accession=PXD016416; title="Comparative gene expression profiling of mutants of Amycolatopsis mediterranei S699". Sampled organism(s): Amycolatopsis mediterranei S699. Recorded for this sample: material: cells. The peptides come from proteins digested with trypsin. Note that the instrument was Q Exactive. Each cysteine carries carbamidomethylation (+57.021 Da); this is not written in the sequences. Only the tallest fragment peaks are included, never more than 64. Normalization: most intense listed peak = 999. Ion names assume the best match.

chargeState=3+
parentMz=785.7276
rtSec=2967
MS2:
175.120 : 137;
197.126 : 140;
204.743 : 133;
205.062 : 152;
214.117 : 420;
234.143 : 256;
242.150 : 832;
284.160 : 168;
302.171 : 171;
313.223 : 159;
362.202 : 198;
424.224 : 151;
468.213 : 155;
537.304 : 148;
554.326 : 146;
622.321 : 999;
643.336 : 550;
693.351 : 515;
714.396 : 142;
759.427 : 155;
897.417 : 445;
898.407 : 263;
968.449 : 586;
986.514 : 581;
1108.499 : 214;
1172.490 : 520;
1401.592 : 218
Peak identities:
* 234.143 = y2 +SK
* 362.202 = y4 +GA
* 622.321 = y6 +PY
* 693.351 = y7 +A
* 897.417 = y9 +GM(+15.99)
* 968.449 = y10 +A
* 1172.490 = y12 +GM(+15.99)
* 1401.592 = y15 +ASA
* 242.150 = b3 +GAI
* 554.326 = b6 +VNV
* 1108.499 = y12-CH4SO
* 537.304 = b6-NH3
* 205.062 = int(GM(+15.99))
* 214.117 = int(VN)
* 284.160 = int(STI-H2O)
* 302.171 = int(STI)
Sequences that fit:
#1 GAIVNVSTIVASAGM(+15.99)AGM(+15.99)APYGASK, 90%
Theoretical neutral mass: 2354.1610 Da
Share of listed intensity explained: 70%
Bonds covered: 10 of 24
Source protein: Short-chain dehydrogenase/reductase SDR (RAM_10280, A0A9R0NTZ2)
Organism: Amycolatopsis mediterranei
Observed mass: 2354.161 Da
Residues the ladder does not order: G1-I3, V4-V6, S7-V10, A11-A13, G14-M15, G17-M18, P20-Y21, G22-A23, S24-K25